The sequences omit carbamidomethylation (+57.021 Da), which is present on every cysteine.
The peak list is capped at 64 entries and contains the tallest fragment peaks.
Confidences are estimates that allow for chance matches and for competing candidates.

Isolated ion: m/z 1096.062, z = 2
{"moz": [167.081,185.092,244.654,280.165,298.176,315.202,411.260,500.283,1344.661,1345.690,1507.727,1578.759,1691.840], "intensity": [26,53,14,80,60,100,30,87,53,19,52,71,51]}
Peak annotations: {"315.20": "y3", "500.28": "y5", "1578.76": "y15", "298.18": "y3-17", "185.09": "b2-18", "1344.66": "y13", "1507.73": "y14", "1691.84": "b16", "411.26": "internal-PSII"}
Proposed peptide: TTPSIIAYTQ[Deamidated]DGETLVGQPAK (0.80)

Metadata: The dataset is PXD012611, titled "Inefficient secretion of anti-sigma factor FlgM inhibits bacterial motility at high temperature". Sampled organism(s): Escherichia coli. The study compares the proteome and transcriptome of Escherichia coli grown at 37°C and at febrile 42°C to explain why motility drops at high temperature. Proteomes were measured by data-independent acquisition, with a project-specific spectral library built from a pooled peptide sample split into high-pH fractions. Experimental condition: run type: fraction series; material: cells; pool: peptides of all growth temperatures (37°C and 42°C); extract: high pH reversed-phase peptide fraction. The peptides come from proteins digested with trypsin. What were the spectra measured on? Q Exactive.